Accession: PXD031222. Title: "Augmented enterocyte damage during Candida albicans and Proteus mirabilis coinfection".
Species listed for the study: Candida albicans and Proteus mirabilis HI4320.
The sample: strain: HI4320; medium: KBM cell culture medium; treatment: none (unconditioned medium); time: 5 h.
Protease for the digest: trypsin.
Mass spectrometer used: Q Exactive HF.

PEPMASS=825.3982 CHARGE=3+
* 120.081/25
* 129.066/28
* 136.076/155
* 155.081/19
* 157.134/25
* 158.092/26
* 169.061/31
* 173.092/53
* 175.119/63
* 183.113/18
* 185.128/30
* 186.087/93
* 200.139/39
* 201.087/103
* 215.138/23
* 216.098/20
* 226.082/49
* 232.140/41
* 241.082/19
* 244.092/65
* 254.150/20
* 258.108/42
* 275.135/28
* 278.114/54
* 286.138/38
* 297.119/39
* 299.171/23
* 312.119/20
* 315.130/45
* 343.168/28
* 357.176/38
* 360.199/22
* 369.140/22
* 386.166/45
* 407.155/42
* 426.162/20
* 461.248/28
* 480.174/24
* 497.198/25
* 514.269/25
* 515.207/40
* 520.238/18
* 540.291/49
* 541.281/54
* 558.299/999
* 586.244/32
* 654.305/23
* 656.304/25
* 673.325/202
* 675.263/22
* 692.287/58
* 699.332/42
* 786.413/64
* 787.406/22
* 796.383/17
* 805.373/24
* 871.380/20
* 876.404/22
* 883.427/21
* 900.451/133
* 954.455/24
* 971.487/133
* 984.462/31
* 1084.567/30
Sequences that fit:
1. AEGQEALN(+0.98)GLYNELANIDPTQGR (95%)
Calculated monoisotopic mass: 2473.1721 Da | Precursor error: +0.3 ppm | Explained intensity: 84% | Bond coverage: 18 of 22 | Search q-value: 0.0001 | Protein match: Outer membrane protein A (ompA, B4EVD6) | Order taken from the database: A1-E2, N8-G9, Y11-E13
Fragment annotation: 175.119 y1, 232.140 y2, 360.199 y3, 461.248 y4, 558.299 y5, 673.325 y6, 786.413 y7, 900.451 y8, 971.487 y9, 1084.567 y10, 201.087 b2, 258.108 b3, 386.166 b4, 515.207 b5, 586.244 b6, 699.332 b7, 871.380 b9, 984.462 b10, 158.092 y1-NH3, 343.168 y3-NH3, 540.291 y5-H2O, 656.304 y6-NH3, 883.427 y8-NH3, 954.455 y9-NH3, 369.140 b4-NH3, 497.198 b5-H2O, 173.092 a2, 157.134 AL-CO internal, 185.128 AL internal, 186.087 GQ internal, 216.098 NE-CO internal, 226.082 NE-H2O internal, 244.092 NE internal, 278.114 YN internal, 286.138 LN(+0.98)G internal, 297.119 EGQ-H2O internal, 299.171 LAN internal, 315.130 EGQ internal, 357.176 NEL internal, 407.155 YNE internal, 520.238 LYNE internal, 136.076 immonium Y